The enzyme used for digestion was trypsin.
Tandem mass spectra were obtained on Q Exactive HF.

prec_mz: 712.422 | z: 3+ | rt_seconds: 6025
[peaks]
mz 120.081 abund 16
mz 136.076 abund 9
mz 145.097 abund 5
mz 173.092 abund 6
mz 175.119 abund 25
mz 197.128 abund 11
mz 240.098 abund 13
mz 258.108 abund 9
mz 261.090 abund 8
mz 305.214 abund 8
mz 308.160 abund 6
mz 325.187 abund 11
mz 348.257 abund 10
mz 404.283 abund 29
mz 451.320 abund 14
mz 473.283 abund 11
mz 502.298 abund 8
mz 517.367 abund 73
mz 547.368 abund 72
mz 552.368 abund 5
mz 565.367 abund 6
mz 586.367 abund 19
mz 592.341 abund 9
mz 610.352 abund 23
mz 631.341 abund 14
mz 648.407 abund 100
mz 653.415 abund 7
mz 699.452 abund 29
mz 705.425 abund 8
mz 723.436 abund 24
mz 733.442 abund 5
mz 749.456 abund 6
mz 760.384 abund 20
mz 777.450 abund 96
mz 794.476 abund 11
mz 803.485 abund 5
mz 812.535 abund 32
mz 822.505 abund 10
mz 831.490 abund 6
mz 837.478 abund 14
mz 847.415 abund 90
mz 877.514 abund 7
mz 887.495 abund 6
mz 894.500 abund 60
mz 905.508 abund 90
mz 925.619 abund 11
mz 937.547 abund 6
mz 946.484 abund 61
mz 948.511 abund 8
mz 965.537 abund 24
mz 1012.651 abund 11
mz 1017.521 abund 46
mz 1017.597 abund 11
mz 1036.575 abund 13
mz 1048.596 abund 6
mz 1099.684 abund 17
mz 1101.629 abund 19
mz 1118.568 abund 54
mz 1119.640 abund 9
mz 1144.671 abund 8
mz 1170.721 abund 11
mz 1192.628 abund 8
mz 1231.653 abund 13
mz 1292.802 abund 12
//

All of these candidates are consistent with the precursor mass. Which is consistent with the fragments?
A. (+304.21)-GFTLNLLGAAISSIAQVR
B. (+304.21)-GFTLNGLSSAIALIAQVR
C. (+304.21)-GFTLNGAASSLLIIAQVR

C, peptide (+304.21)-GFTLNGAASSLLIIAQVR.

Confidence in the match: 99%
Interpreted peaks: 120.081 (F immonium); 175.119 (y1); 305.214 (cleaved tag); 473.283 (y4); 586.367 (y5); 592.341 (b3-H2O); 610.352 (b3); 699.452 (y6); 705.425 (b4-H2O); 723.436 (b4); 812.535 (y7); 837.478 (b5); 894.500 (b6); 925.619 (y8); 937.547 (a7); 948.511 (b7-NH3); 965.537 (b7); 1012.651 (y9); 1036.575 (b8); 1099.684 (y10); 1170.721 (y11); 1192.628 (b10-H2O)